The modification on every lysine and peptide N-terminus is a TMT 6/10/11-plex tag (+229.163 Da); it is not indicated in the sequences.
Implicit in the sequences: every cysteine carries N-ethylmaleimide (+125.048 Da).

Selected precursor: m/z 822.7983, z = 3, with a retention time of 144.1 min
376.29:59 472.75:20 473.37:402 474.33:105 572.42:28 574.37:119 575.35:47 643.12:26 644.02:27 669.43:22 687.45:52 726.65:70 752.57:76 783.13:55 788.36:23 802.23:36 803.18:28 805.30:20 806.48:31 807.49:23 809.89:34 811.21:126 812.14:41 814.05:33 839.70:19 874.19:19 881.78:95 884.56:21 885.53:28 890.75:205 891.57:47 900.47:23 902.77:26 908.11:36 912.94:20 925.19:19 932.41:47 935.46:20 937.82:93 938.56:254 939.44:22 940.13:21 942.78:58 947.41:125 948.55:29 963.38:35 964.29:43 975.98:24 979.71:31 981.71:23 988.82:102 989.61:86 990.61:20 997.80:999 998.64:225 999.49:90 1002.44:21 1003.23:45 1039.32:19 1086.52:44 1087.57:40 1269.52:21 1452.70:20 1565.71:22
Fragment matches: y1 +K 376.29; y2 +P 473.37; y3 +T 574.37; y4 +L 687.45; y5 +T 788.36; b3 +IND 572.42; b8 1086.52; b14^2 890.75; b15^2 +L 947.41; b16^2 +T 997.80; y6-H2O 884.56; y6-NH3 885.53; b10-H2O^2 644.02; b15-H2O^2 937.82; b16-H2O^2 988.82; y2 13C 474.33; y3 13C 575.35
Matches:
1. INDNLSTVSMFLNTLTPK: 0.99
PTMs: only the fixed ones
Elemental formula: C104[13C]8H186N24[15N]2O33S
Mass error: +5.1 ppm
Bonds covered: 7 of 17
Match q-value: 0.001
Source protein: Suppressor of tumorigenicity 7 protein (St7, Q99M96)
Position in protein: 44-61
Observed mass: 2465.373 Da
Order taken from the database: I1-D3, N4-V8, S9-N13

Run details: The sample comes from Mus musculus. The peptides come from proteins digested with trypsin. Peptides were fragmented with CID and the spectra were recorded on LTQ Orbitrap Velos. Expect fragment mass errors of up to 0.5 m/z.